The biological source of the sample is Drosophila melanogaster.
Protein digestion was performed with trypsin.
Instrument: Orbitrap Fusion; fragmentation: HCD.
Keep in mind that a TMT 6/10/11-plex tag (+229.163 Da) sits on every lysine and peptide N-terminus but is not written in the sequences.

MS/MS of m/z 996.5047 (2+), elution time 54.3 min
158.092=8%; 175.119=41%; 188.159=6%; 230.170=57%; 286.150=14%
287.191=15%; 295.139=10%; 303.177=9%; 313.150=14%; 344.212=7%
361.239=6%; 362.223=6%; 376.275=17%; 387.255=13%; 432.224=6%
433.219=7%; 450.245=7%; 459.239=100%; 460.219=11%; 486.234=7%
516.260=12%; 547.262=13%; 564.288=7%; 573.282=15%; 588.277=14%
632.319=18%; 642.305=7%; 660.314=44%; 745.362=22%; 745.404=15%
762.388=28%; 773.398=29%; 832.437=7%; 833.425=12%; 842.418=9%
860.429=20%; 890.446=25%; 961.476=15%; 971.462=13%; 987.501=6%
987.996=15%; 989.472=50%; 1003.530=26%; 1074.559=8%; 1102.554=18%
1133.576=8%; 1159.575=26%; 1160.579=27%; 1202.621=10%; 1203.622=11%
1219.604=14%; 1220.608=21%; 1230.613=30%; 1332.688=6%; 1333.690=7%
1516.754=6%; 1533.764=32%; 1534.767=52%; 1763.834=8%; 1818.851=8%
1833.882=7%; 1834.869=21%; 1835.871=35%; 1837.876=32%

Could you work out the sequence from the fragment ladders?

Given a precursor m/z of 996.5047 and a charge of 2+, the neutral mass equals 1990.995 Da.

The y ions, taken from the C-terminus, build up from water plus a proton (19.018):
y1 175.119: +156.101 = R
y2 303.177: +128.058 = Q
y3 450.245: +147.068 = F
y4 564.288: +114.043 = N
y6 762.388: +198.100 = a mass that would fit P + T
y7 833.425: +71.037 = A
y8 890.446: +57.021 = G
y9 1003.530: +113.084 = L/I
y11 1219.604: +216.074 = a mass that would fit C + L/I, or D + T, or E + S
y12 1332.688: +113.084 = L/I
y ion 1533.764: +201.076 = a mass that would fit N + S
Step from the final y ion to the whole peptide (MH+): 458.24 = a mass that would fit D + N, after taking off the terminal +229.16

Take a proton (1.007) as the start and read the b series from the N-terminus:
b1 287.191: +286.184 = G with the terminal +229.16
b2 344.212: +57.021 = G
b3 459.239: +115.027 = D
b4 516.260: +57.021 = G
b5 573.282: +57.022 = G
b6 660.314: +87.032 = S
b7 773.398: +113.084 = L/I
b8 860.429: +87.031 = S
b9 989.472: +129.043 = E
b10 1102.554: +113.082 = L/I
b11 1159.575: +57.021 = G
b12 1230.613: +71.038 = A

So far the sequence reads GGDGGSLSELGA(198.100 Da)NFQR, with masses in place of the unread parts. Read L as L or I.

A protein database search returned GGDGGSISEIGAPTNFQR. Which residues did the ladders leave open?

198.100 Da is PT, whose residues add up to 198.100.
The peptide's calculated mass is 1990.991 Da.

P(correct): 0.99
Interpreted peaks: 459.239 b3; 230.170 intact tag; 1534.767 y15 iso1; 989.472 b9; 660.314 b6; 175.119 y1; 1533.764 y15; 1230.613 b12; 773.398 b7; 762.388 y6; 1160.579 b11 iso1; 1003.530 y9; 1159.575 b11; 890.446 y8; 745.362 y6-NH3; 1220.608 y11 iso1; 860.429 b8; 632.319 a6; 1102.554 b10; 961.476 a9; 745.404 a7; 287.191 b1; 573.282 b5; 987.996 precursor-NH3^2; 1219.604 y11; 286.150 y2-NH3; 313.150 PTN internal; 588.277 PTNFQ internal; 971.462 b9-H2O; 547.262 y4-NH3; 516.260 b4; 833.425 y7; 1203.622 a12 iso1; 460.219 PTNF internal; 1202.621 a12; 295.139 PTN-H2O internal; 842.418 b8-H2O; 303.177 y2; 1074.559 a10; 158.092 y1-NH3; 642.305 b6-H2O; 564.288 y4; 433.219 y3-NH3; 450.245 y3; 344.212 b2; 1333.690 y12 iso1; 832.437 a8; 987.501 precursor-H2O^2; 1332.688 y12